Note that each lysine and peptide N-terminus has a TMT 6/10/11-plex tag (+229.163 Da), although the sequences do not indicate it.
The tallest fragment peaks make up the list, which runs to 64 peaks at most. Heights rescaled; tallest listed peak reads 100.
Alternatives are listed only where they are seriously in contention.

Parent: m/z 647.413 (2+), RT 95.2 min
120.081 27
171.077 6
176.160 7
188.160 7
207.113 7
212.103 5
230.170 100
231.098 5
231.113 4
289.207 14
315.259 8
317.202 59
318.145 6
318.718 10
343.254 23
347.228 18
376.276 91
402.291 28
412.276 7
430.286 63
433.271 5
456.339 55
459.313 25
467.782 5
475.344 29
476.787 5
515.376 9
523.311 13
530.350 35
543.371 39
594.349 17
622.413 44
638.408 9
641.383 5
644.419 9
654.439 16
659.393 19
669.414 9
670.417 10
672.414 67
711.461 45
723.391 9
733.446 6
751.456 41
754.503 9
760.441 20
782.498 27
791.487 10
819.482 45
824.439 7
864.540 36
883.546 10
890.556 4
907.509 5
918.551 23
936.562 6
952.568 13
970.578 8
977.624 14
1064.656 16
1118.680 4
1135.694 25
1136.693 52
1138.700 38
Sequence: SIIEFVK
Probability correct: 0.99
Competing matches: nothing close
PTMs: only the fixed ones
Chemical formula: C56[13C]8H106N10[15N]2O15
Monoisotopic mass: 1292.8110 Da
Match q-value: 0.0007
Protein's organism: Drosophila melanogaster
Precursor neutral mass: 1292.811 Da
Order not shown by the fragments: none
Interpreted peaks:
120.081 27 imm(F)
171.077 6 n/a
176.160 7 n/a
188.160 7 n/a
207.113 7 n/a
212.103 5 n/a
230.170 100 tag ion
231.098 5 n/a
231.113 4 n/a
289.207 14 a1
315.259 8 n/a
317.202 59 b1
318.145 6 n/a
318.718 10 n/a
343.254 23 n/a
347.228 18 n/a
376.276 91 y1
402.291 28 a2
412.276 7 b2-H2O
430.286 63 b2
433.271 5 n/a
456.339 55 n/a
459.313 25 n/a
467.782 5 n/a
475.344 29 y2
476.787 5 n/a
515.376 9 a3
523.311 13 n/a
530.350 35 n/a
543.371 39 b3
594.349 17 n/a
622.413 44 y3
638.408 9 prec-H2O 2+
641.383 5 n/a
644.419 9 a4
654.439 16 n/a
659.393 19 n/a
669.414 9 n/a
670.417 10 n/a
672.414 67 b4
711.461 45 n/a
723.391 9 n/a
733.446 6 y4-H2O
751.456 41 y4
754.503 9 n/a
760.441 20 n/a
782.498 27 n/a
791.487 10 a5
819.482 45 b5
824.439 7 n/a
864.540 36 y5
883.546 10 n/a
890.556 4 a6
907.509 5 n/a
918.551 23 b6
936.562 6 n/a
952.568 13 n/a
970.578 8 n/a
977.624 14 y6
1064.656 16 n/a
1118.680 4 n/a
1135.694 25 n/a
1136.693 52 n/a
1138.700 38 n/a

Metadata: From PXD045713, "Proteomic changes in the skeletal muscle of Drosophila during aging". Derived from Drosophila melanogaster. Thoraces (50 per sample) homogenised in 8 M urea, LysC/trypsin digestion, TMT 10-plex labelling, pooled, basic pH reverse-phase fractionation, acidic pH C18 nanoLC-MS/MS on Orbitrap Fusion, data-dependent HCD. Proteins were proteolysed with trypsin. Acquisition: HCD on Orbitrap Fusion.